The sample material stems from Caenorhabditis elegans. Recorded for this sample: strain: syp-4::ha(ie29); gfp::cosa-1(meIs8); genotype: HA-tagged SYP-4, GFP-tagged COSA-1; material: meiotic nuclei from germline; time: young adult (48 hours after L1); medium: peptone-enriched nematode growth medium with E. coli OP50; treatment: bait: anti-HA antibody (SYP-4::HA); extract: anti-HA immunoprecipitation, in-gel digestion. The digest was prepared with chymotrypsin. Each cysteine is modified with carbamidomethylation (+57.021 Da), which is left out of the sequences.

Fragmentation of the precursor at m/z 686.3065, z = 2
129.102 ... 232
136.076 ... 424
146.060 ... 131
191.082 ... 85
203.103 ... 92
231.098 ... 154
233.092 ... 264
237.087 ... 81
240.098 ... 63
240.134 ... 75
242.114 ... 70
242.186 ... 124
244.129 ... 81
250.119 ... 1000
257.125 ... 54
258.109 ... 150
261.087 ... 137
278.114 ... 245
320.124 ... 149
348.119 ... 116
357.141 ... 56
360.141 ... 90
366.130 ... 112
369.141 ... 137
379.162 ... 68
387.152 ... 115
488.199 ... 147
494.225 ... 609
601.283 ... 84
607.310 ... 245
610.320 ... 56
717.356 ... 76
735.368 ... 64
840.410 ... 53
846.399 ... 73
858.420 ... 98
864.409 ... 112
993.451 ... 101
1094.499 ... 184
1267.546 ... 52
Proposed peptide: NYTEEQLKEW(+31.99) (0.90)
Mods: dioxidation on W10; Precursor error: -0.4 ppm; Share of listed intensity explained: 75%; Taxon: Caenorhabditis elegans; Precursor neutral mass: 1370.598 Da
Matched peaks: 237.087 y1, 366.130 y2, 494.225 y3, 607.310 y4, 735.368 y5, 864.409 y6, 993.451 y7, 1094.499 y8, 278.114 b2, 379.162 b3, 348.119 y2-H2O, 717.356 y5-H2O, 846.399 y6-H2O, 261.087 b2-NH3, 250.119 a2, 203.103 int. TE-CO, 231.098 int. TE, 240.098 int. EQ-H2O, 242.186 int. LK, 258.109 int. EQ, 360.141 int. TEE, 369.141 int. EEQ-H2O, 387.152 int. EEQ, 488.199 int. TEEQ, 136.076 immonium Y